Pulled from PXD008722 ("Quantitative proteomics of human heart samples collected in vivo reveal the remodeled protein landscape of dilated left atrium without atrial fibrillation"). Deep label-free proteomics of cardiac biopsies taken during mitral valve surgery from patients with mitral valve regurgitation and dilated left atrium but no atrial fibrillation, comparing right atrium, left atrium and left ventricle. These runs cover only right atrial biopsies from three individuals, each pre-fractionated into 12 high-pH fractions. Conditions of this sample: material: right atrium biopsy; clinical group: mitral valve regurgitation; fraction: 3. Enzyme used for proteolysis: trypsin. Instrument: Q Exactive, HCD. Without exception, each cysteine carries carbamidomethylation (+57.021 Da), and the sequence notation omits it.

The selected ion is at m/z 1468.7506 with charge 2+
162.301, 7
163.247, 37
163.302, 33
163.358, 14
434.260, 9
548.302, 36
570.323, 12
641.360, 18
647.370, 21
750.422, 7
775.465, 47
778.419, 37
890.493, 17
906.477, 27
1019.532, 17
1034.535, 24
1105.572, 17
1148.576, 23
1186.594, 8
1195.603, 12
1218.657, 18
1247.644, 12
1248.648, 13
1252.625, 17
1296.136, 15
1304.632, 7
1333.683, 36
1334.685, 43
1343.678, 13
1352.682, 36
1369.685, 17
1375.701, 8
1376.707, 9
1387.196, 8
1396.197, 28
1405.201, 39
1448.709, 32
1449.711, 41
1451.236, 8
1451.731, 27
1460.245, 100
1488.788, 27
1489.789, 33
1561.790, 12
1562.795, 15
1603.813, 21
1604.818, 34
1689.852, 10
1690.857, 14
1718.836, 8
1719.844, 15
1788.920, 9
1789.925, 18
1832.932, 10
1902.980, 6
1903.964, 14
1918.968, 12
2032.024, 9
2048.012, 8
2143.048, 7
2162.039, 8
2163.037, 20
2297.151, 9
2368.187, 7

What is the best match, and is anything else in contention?
KALQEAHQQALDDLQVEEDKVNSLSK (firm)

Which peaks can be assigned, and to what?
m/z 434.26: y4
m/z 548.30: y5
m/z 570.32: b5
m/z 641.36: b6
m/z 647.37: y6
m/z 750.42: a7
m/z 775.47: y7
m/z 778.42: b7
m/z 890.49: y8
m/z 906.48: b8
m/z 1019.53: y9
m/z 1034.54: b9
m/z 1105.57: b10
m/z 1148.58: y10
m/z 1186.59: b21-NH3 2+
m/z 1218.66: b11
m/z 1247.64: y11
m/z 1248.65: y11 iso1
m/z 1333.68: b12
m/z 1334.69: b12 iso1
m/z 1343.68: b24-NH3 2+
m/z 1375.70: y12
m/z 1376.71: y12 iso1
m/z 1396.20: y25-NH3 2+
m/z 1448.71: b13
m/z 1449.71: b13 iso1
m/z 1460.25: parent-NH3 2+
m/z 1488.79: y13
m/z 1489.79: y13 iso1
m/z 1561.79: b14
m/z 1562.80: b14 iso1
m/z 1603.81: y14
m/z 1604.82: y14 iso1
m/z 1689.85: b15
m/z 1690.86: b15 iso1
m/z 1718.84: y15
m/z 1719.84: y15 iso1
m/z 1788.92: b16
m/z 1789.93: b16 iso1
m/z 2162.04: b19
m/z 2163.04: b19 iso1

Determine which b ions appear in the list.
b5, b6, b7, b8, b9, b10, b11, b12, b13, b14, b15, b16 and b19.

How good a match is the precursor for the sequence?
The deviation from the calculated m/z of 1468.7516 is -0.7 ppm.

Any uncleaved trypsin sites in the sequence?
Number missed: 2, directly after K1 and K20.

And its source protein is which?
Myosin-6 (MYH6, P13533), residues 999 to 1024.